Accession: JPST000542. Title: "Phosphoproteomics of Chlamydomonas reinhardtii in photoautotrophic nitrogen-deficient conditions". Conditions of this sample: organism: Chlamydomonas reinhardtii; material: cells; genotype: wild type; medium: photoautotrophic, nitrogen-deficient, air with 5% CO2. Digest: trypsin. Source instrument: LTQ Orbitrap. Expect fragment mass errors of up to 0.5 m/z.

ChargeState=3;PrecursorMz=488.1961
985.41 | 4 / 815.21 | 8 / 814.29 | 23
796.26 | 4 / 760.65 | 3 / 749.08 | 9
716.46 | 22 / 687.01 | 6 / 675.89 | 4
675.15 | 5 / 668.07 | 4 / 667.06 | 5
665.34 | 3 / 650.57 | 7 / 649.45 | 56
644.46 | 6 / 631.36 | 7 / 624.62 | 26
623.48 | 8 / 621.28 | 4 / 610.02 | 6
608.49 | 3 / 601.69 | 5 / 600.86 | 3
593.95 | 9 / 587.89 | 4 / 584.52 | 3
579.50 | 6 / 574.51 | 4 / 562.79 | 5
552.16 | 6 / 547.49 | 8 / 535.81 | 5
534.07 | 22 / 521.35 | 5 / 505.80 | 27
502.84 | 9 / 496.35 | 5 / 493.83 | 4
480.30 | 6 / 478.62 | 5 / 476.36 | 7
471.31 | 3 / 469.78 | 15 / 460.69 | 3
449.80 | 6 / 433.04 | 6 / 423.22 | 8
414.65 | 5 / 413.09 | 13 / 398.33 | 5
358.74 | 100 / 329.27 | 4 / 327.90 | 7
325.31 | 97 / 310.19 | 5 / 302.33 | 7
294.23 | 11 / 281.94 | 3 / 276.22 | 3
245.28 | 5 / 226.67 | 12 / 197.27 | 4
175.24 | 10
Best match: RS(ph)PS(ph)PEPVYDR [0.95]
Molecular formula: C56H89N17O25P2 | Precursor error: -1.8 ppm | Bonds covered: 3 of 10 | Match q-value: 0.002 | Precursor neutral mass: 1461.566 Da
Peaks accounted for:
985.41 | 4 (?) / 815.21 | 8 (b6 M+1) / 814.29 | 23 (b6)
796.26 | 4 (?) / 760.65 | 3 (?) / 749.08 | 9 (?)
716.46 | 22 (b6-98) / 687.01 | 6 (?) / 675.89 | 4 (?)
675.15 | 5 (?) / 668.07 | 4 (?) / 667.06 | 5 (?)
665.34 | 3 (?) / 650.57 | 7 (y5 M+1) / 649.45 | 56 (y5)
644.46 | 6 (?) / 631.36 | 7 (?) / 624.62 | 26 (?)
623.48 | 8 (?) / 621.28 | 4 (?) / 610.02 | 6 (?)
608.49 | 3 (?) / 601.69 | 5 (?) / 600.86 | 3 (?)
593.95 | 9 (?) / 587.89 | 4 (?) / 584.52 | 3 (?)
579.50 | 6 (?) / 574.51 | 4 (?) / 562.79 | 5 (?)
552.16 | 6 (?) / 547.49 | 8 (?) / 535.81 | 5 (?)
534.07 | 22 (?) / 521.35 | 5 (y9-98^2+) / 505.80 | 27 (b8^2+)
502.84 | 9 (?) / 496.35 | 5 (?) / 493.83 | 4 (?)
480.30 | 6 (?) / 478.62 | 5 (?) / 476.36 | 7 (?)
471.31 | 3 (?) / 469.78 | 15 (?) / 460.69 | 3 (?)
449.80 | 6 (?) / 433.04 | 6 (?) / 423.22 | 8 (?)
414.65 | 5 (?) / 413.09 | 13 (?) / 398.33 | 5 (?)
358.74 | 100 (b6-98^2+) / 329.27 | 4 (?) / 327.90 | 7 (?)
325.31 | 97 (y5^2+) / 310.19 | 5 (?) / 302.33 | 7 (?)
294.23 | 11 (b5-98^2+) / 281.94 | 3 (?) / 276.22 | 3 (?)
245.28 | 5 (?) / 226.67 | 12 (?) / 197.27 | 4 (?)
175.24 | 10 (y1)